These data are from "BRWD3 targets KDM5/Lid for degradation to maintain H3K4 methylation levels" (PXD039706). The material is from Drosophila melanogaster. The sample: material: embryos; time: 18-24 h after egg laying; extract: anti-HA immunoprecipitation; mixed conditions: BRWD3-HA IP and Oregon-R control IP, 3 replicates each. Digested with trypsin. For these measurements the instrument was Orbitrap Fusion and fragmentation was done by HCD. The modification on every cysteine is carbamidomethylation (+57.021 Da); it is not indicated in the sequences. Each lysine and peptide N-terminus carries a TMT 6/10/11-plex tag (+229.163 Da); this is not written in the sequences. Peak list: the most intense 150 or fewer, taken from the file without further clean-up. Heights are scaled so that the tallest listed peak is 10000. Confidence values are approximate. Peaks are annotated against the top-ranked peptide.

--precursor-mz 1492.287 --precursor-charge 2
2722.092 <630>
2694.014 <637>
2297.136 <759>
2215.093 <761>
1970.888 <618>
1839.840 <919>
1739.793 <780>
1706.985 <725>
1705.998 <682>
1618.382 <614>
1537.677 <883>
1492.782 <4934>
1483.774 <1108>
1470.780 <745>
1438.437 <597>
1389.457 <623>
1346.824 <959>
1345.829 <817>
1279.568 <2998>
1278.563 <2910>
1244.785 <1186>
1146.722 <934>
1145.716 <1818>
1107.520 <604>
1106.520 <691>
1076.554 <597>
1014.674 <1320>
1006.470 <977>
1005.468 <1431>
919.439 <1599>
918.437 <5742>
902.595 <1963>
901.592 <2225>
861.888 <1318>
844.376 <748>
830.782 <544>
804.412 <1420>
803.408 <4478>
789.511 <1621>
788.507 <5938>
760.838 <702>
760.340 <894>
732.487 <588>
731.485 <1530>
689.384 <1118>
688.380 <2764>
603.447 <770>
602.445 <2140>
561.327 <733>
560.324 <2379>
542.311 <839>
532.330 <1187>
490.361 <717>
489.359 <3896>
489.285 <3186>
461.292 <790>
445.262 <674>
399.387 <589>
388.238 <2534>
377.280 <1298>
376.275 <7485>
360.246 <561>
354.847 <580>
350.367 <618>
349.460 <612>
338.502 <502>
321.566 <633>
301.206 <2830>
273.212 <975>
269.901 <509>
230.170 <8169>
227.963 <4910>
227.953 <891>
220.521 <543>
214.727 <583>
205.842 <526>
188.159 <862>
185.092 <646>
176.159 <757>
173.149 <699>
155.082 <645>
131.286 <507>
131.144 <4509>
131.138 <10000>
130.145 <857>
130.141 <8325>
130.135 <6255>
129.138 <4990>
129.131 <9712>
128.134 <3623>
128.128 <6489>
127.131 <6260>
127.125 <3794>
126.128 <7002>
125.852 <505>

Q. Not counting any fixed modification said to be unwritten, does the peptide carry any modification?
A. None to report.

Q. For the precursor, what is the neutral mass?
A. 2982.559 Da; that is (m/z − 1.00728) times 2.

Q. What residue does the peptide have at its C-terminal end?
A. Lysine [K].

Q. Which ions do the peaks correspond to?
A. y_1 +K (376.275); y_2 +L (489.359); y_3 +L (602.445); y_4 +E (731.485); y_5 +G (788.507); y_6 +I (901.592); y_7 +L (1014.674); y_8 +M (1145.716); y_9 +V (1244.785); y_10 +T (1345.829); y_14 (1705.998); b_1 +A (301.206); b_2 +S (388.238); b_3 +T (489.285); b_4 +A (560.324); b_5 +Q (688.380); b_6 +D (803.408); b_7 +D (918.437); b_8 +S (1005.468); b_9 +T (1106.520); b_11 +GD (1278.563); b_14 +GTT (1537.677); b_4-H2O (542.311); a_1 (273.212); a_2 (360.246); a_3 (461.292); a_4 (532.330); prec-NH3 2+ (1483.774); intact tag (230.170); reporter (126.128); reporter (127.125); reporter (127.131); reporter (128.128); reporter (128.134); reporter (129.131); reporter (129.138); reporter (130.135); reporter (130.141); reporter (130.145); reporter (131.138); reporter (131.144); y_1 M+1 (377.280); y_2 M+1 (490.361); b_4 M+1 (561.327); y_3 M+1 (603.447); b_5 M+1 (689.384); y_4 M+1 (732.487); y_5 M+1 (789.511); b_6 M+1 (804.412); y_6 M+1 (902.595); b_7 M+1 (919.439); b_8 M+1 (1006.470); b_9 M+1 (1107.520); y_8 M+1 (1146.722); b_11 M+1 (1279.568); y_10 M+1 (1346.824)

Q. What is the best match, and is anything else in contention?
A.
1) ASTAQDDSTGDGTTTTVMLIGELLK | 99%

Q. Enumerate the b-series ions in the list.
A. b1, b2, b3, b4, b5, b6, b7, b8, b9, b11 and b14.

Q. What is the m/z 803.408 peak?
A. Peak at m/z 803.408, assigned b_6: the first 6 residues (ASTAQD), charge 1+.